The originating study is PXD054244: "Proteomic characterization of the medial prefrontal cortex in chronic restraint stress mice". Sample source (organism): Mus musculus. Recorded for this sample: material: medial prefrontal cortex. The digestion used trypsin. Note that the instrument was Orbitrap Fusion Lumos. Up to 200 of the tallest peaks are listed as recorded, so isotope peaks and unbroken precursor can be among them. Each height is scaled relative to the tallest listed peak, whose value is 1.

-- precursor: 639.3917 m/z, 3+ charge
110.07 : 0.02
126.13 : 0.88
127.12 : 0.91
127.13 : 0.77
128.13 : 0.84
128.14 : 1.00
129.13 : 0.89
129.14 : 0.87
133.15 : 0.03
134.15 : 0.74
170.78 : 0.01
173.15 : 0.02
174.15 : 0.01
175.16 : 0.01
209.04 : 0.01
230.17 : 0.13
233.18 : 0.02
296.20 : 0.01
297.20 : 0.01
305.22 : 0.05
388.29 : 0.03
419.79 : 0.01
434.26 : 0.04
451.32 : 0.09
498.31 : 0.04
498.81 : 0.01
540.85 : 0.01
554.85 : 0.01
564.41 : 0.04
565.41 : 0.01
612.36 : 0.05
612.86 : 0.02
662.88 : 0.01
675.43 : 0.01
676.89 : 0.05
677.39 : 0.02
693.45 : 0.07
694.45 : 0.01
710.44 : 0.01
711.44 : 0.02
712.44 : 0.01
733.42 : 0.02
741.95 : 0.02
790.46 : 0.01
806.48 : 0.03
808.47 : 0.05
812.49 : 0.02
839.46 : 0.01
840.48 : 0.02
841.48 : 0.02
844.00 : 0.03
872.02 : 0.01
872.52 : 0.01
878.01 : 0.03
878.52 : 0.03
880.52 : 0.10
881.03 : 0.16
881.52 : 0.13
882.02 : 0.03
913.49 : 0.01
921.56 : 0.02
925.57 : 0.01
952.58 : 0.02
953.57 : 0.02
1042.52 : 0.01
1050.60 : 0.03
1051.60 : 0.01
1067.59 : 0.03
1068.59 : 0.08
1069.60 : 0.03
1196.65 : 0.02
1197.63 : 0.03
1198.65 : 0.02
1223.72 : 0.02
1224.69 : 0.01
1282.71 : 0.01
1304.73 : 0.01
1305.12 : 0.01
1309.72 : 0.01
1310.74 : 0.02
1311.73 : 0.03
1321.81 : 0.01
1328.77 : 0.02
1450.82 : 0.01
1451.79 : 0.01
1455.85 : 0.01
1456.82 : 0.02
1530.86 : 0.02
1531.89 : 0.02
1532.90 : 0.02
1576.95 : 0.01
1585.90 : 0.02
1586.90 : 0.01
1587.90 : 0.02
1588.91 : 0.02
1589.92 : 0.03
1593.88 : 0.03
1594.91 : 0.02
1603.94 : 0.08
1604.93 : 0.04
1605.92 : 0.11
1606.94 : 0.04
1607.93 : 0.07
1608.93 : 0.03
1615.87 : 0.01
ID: (tmtpro)-EK(tmtpro)ELDELK(tmtpro)
Conf.: very high
Other candidates: nothing close
Monoisotopic mass: 1915.1448 Da | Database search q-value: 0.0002 | Protein: Sodium/potassium-transporting ATPase subunit alpha-2 (Atp1a2, Q6PIE5) | Location: 27-34 | Species: Mus musculus | Neutral mass: 1915.153 Da
What each peak is:
reporter ion: 126.13
reporter ion: 127.12
reporter ion: 127.13
reporter ion: 128.13
reporter ion: 128.14
reporter ion: 129.13
reporter ion: 129.14
reporter ion: 133.15
reporter ion: 134.15
cleaved tag: 305.22
b1: 434.26
y1: 451.32
b3++: 498.31
b3++ M+1: 498.81
b4++: 554.85
y2: 564.41
y2 M+1: 565.41
b5++: 612.36
b5++ M+1: 612.86
y3-H2O: 675.43
b6++: 676.89
b6++ M+1: 677.39
y3: 693.45
y3 M+1: 694.45
b7++: 733.42
y7++: 741.95
y4-H2O: 790.46
y4: 808.47
y5: 921.56
y6: 1050.60
y6 M+1: 1051.60
b5: 1223.72